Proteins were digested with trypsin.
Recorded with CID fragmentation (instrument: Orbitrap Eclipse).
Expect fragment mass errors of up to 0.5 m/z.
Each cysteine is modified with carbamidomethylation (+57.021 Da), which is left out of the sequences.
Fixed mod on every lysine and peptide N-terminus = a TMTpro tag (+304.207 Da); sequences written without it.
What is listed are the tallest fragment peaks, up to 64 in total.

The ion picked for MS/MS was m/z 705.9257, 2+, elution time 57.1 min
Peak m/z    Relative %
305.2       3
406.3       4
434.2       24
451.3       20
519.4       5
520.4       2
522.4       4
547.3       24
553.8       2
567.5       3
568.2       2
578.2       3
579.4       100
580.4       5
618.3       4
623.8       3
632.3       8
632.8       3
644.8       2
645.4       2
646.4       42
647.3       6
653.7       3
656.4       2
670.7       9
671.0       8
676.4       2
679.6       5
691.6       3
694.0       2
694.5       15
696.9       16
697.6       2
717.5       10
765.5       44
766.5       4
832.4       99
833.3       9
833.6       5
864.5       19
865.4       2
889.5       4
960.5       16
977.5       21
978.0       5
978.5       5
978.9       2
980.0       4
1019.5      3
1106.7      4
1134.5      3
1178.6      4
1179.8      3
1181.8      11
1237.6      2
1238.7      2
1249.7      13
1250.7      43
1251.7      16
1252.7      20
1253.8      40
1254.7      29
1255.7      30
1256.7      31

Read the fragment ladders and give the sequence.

At charge 2+, a precursor m/z of 705.9257 gives a neutral mass of 1409.837 Da.

Reading the y ions from the C-terminus, with water plus a proton (19.018) as the start:
y1 451.3: +432.3 = K(+304.21)
y2 522.4: +71.1 = A
y3 579.4: +57.0 = G
y4 694.5: +115.1 = D
y5 765.5: +71.0 = A
y6 864.5: +99.0 = V
y7 977.5: +113.0 = L/I
Delta mass, final y ion to intact peptide (MH+): 433.3 = E with the terminal +304.21

b ladder from the N-terminus, baseline proton = 1.007:
b1 434.2: +433.2 = E with the terminal +304.21
b2 547.3: +113.1 = L/I
b3 646.4: +99.1 = V
b4 717.5: +71.1 = A
b5 832.4: +114.9 = D
b6 889.5: +57.1 = G
b7 960.5: +71.0 = A
What remains between the final b ion and the whole peptide (MH+, less water)? 432.3 = K(+304.21)

Answer: the peptide is ELVADGAK, with calculated mass 1409.838 Da. Caveat: nothing in these steps tells L from I.

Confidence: 99%
Peak identities: [(406.3, "a1"), (434.2, "b1"), (451.3, "y1"), (519.4, "a2"), (522.4, "y2"), (547.3, "b2"), (579.4, "y3"), (580.4, "y3 isotope"), (618.3, "a3"), (646.4, "b3"), (647.3, "b3 isotope"), (676.4, "y4-H2O"), (694.5, "y4"), (696.9, "precursor-H2O++"), (717.5, "b4"), (765.5, "y5"), (766.5, "y5 isotope"), (832.4, "b5"), (833.3, "b5 isotope"), (864.5, "y6"), (865.4, "y6 isotope"), (889.5, "b6"), (960.5, "b7"), (977.5, "y7")]